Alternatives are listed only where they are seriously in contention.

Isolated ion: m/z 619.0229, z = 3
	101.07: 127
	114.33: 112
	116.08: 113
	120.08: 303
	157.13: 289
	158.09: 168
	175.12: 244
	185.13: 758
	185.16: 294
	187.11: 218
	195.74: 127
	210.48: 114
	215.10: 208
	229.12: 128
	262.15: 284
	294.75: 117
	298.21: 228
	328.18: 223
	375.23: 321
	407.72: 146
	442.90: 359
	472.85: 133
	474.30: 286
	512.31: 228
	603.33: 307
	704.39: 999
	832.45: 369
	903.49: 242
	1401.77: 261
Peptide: LALVDVLDLAQTEVLSR (almost certain)
Modifications: none
Chemical formula: C82H143N21O27
Matched intensity: 71%
Bonds covered: 10 of 16
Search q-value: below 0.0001
Protein match: Protein-export membrane protein SecF (secF, A0AA87NSH6)
Order not fixed by the main ion series: L1-A2, V4-D5, V6-L9, T12-E13
Interpreted peaks: 101.07 = imm Q | 157.13 = a2 | 158.09 = y1-NH3 | 175.12 = y1 | 185.13 = b2 | 187.11 = internal VD-CO | 215.10 = internal VD | 229.12 = internal LD | 262.15 = y2 | 298.21 = b3 | 328.18 = internal LVD | 375.23 = y3 | 407.72 = y7-H2O 2+ | 474.30 = y4 | 512.31 = b5 | 704.39 = y6 | 832.45 = y7 | 903.49 = y8

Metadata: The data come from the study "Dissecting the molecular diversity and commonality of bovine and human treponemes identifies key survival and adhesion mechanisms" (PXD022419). Conditions of this sample: material: cell pellet. The proteins underwent trypsin digestion. What were the spectra measured on? Q Exactive.